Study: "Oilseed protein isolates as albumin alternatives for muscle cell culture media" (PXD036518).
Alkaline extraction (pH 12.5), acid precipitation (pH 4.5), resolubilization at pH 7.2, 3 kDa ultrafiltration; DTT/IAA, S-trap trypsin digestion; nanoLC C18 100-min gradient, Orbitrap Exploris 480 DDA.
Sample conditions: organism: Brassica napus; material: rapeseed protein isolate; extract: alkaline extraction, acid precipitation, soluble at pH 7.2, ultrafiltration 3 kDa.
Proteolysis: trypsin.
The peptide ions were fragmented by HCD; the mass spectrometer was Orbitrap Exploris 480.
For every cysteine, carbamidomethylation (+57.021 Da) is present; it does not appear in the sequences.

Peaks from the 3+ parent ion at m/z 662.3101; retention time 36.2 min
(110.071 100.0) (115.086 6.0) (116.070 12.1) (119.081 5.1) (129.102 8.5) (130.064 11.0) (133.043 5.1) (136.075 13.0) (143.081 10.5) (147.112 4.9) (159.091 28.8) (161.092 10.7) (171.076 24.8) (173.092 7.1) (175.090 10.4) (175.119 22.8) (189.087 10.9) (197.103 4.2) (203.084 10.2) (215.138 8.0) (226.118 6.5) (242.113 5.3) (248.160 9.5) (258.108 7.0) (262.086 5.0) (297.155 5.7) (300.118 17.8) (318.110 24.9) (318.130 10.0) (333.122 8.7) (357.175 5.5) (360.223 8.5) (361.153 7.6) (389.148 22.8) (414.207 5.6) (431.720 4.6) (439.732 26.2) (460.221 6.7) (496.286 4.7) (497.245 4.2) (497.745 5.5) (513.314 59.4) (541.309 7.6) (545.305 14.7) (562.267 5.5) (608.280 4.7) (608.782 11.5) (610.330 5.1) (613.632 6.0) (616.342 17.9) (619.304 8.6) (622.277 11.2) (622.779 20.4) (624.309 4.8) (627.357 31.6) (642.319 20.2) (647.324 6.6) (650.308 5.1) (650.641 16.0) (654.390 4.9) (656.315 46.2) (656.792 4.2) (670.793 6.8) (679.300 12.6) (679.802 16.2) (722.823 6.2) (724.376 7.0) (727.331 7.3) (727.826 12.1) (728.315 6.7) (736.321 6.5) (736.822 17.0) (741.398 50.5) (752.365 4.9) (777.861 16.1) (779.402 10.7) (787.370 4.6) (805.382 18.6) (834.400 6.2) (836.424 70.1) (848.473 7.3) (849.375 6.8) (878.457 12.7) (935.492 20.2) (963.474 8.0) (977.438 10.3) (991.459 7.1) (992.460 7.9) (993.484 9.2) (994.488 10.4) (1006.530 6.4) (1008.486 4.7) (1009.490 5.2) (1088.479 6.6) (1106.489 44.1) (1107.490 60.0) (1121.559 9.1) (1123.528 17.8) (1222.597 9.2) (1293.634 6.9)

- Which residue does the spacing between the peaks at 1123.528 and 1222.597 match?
  gap=99.069; residue=valine (V); residue mass=99.068

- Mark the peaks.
  147.11 y1 +K, 248.16 y2 +T, 541.31 y5 +GHV, 654.39 y6 +L, 848.47 y8 +GH, 1123.53 y10 +CD, 562.27 y10++, 1222.60 y11 +V, 1293.63 y12 +A, 647.32 y12++, 727.33 y13++ +C, 777.86 y14++ +T, 834.40 y15++ +I, 189.09 b2 +ST, 318.13 b3 +E, 129.10 y1-H2O, 116.07 y2-NH3++, 171.08 b2-H2O, 300.12 b3-H2O, 161.09 a2, 656.32 parent-H2O+++, 333.12 int(TCA), 110.07 H immonium, 133.04 C(cam) immonium, 727.83 y13++ 13C

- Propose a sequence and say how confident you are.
  1. STEITCAVCDGHLGHVTK (almost certain)

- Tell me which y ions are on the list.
  y1, y2, y5, y6, y8, y10, y11, y12, y13, y14 and y15.

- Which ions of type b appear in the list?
  b2 and b3.

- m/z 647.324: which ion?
  The peak at m/z 647.324 comes from y12++, that is, the last 12 residues (AVCDGHLGHVTK), charge 2+.